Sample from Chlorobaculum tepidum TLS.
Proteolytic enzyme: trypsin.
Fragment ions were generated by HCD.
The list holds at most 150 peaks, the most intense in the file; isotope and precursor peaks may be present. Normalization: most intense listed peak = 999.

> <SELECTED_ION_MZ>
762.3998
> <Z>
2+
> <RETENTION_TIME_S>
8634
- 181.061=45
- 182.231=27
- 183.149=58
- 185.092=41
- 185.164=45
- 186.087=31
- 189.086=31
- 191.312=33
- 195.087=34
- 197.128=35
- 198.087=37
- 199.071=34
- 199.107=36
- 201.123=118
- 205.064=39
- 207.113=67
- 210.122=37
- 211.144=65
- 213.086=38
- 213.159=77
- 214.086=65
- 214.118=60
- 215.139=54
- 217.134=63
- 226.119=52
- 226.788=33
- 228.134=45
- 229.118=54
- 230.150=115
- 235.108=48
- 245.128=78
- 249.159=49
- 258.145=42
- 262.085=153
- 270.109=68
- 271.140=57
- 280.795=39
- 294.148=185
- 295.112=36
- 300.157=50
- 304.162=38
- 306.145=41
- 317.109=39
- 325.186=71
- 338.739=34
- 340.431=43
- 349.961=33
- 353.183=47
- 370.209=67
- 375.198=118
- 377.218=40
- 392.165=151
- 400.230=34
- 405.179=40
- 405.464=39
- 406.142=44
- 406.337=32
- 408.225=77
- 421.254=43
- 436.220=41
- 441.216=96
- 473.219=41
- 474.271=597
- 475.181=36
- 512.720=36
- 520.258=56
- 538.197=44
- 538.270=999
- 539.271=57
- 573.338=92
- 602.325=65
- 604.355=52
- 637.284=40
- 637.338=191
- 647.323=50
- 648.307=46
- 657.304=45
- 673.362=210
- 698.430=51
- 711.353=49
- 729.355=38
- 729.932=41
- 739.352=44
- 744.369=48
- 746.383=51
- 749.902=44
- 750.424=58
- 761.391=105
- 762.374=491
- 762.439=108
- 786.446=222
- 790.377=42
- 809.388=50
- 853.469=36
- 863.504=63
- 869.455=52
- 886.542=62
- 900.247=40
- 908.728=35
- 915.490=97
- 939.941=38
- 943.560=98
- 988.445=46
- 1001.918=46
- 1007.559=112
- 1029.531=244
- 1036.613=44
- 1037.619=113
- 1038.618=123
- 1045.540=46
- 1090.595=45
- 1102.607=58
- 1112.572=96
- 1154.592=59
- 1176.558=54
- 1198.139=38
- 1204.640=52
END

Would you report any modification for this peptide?
Yes, namely oxidation on M5 and oxidation on M13.

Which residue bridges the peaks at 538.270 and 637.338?
The two peaks differ by 99.068; this matches valine (V), residue mass 99.068.

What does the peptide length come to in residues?
The peptide has 14 residues.

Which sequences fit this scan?
#1 VGVNM(+15.99)GSLIVPFM(+15.99)K (99%)

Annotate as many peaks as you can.
538.27 y4; 474.27 y4-CH4SO; 637.34 y5; 294.15 y2; 392.17 PFM(+15.99) internal; 230.15 y2-CH4SO; 1007.56 y9; 943.56 y9-CH4SO; 441.22 y3; 573.34 y5-CH4SO; 370.21 b4; 863.50 y7; 886.54 y8-CH4SO; 1154.59 y10; 750.42 y6; 539.27 y4 iso1; 271.14 GVN internal; 520.26 y4-H2O; 869.46 b9-H2O; 1204.64 y11-CH4SO; 353.18 b4-NH3; 1090.60 y10-CH4SO; 406.14 NM(+15.99)GS internal; 258.15 GSL internal; 377.22 y3-CH4SO; 405.18 M(+15.99)GSL internal
Likely interfering peptide: ISFM(+15.99)NEIANIAER (2+, m/z 762.38): 201.12 b2; 304.16 y2; 375.20 y3; 602.33 y5; 673.36 y6; 786.45 y7; 915.49 y8; 1029.53 y9